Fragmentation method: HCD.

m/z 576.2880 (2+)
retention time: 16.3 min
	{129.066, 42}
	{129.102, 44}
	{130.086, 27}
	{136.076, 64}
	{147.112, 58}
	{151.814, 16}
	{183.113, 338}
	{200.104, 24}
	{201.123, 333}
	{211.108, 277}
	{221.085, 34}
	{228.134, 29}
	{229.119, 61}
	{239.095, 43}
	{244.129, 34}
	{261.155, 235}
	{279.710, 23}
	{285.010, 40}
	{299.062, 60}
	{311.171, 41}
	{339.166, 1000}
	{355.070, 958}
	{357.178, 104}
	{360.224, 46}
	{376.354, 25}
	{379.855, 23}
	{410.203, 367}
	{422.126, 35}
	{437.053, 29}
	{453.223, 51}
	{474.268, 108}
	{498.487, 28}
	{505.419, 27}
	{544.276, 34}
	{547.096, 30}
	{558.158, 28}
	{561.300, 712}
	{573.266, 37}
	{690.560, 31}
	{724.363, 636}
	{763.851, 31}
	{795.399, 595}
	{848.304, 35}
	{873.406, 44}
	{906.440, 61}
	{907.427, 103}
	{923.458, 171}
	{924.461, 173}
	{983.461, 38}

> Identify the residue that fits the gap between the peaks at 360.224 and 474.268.
The gap comes to 114.044. The residue that fits is asparagine (N), residue mass 114.043.

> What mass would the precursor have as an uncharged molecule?
1150.561 Da [(m/z − 1.00728) × 2].

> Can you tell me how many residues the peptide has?
10 amino acid residues.

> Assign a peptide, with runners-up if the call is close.
1. EVQAYSNVNK - 0.99

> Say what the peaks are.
{"129.102": "y1-H2O", "130.086": "y1-NH3", "136.076": "Y immonium", "147.112": "y1", "200.104": "internal-QA", "201.123": "a2", "211.108": "b2-H2O", "228.134": "internal-VQ", "229.119": "b2", "244.129": "y2-NH3", "261.155": "y2", "339.166": "b3-H2O", "357.178": "b3", "360.224": "y3", "410.203": "b4-H2O", "453.223": "y8-H2O++", "474.268": "y4", "544.276": "y5-NH3", "561.300": "y5", "573.266": "b5-H2O", "724.363": "y6", "795.399": "y7", "873.406": "b8-H2O", "906.440": "y8-NH3", "923.458": "y8", "924.461": "y8 isotope"}

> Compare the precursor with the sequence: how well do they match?
Since the calculated m/z is 576.2882, the error works out to -0.4 ppm.

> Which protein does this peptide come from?
Rho GTPase-activating protein 22 (ARHGAP22, Q7Z5H3), residues 293 to 302.

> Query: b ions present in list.
b2 and b3.